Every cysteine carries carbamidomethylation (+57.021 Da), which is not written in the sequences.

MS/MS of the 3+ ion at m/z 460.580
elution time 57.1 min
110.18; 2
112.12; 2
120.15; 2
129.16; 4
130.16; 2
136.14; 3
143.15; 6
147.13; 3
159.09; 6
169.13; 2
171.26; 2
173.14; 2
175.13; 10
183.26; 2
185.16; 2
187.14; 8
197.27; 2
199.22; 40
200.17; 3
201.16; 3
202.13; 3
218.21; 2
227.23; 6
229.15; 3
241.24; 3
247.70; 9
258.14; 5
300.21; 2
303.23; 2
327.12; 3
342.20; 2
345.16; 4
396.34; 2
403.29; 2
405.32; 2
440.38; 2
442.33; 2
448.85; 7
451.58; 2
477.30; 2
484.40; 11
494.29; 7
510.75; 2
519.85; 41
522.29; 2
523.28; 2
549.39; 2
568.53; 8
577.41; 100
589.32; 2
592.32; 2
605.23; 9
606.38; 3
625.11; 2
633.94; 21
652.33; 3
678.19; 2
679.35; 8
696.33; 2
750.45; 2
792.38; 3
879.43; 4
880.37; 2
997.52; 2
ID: LIDAASLSDYRR - confident, 99%
PTMs: none
Monoisotopic mass: 1378.7205 Da
Cleavages seen: 8 of 11
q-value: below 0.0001
Order not fixed by the main ion series: S8-D9, Y10-R11
Ion assignments: imm. Y 136.14; y(1) 175.13; a(2) 199.22; b(2) 227.23; y(3)²⁺ 247.70; b(3) 342.20; y(6)²⁺ 405.32; y(7)²⁺ 448.85; y(8)²⁺ or b(5) 484.40; y(3) 494.29; y(9)²⁺ 519.85; y(10)-H2O²⁺ 568.53; y(10)²⁺ 577.41; y(11)²⁺ 633.94; y(5)-NH3 679.35; y(5) 696.33

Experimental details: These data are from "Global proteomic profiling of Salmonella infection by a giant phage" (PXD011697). Sample conditions: organism: Salmonella enterica serovar Typhimurium; material: cells; medium: M9CA medium with glucose. Proteolysis: trypsin. The mass spectrometer was Orbitrap Fusion Lumos. MS2 resolution: low (0.5 m/z tolerance).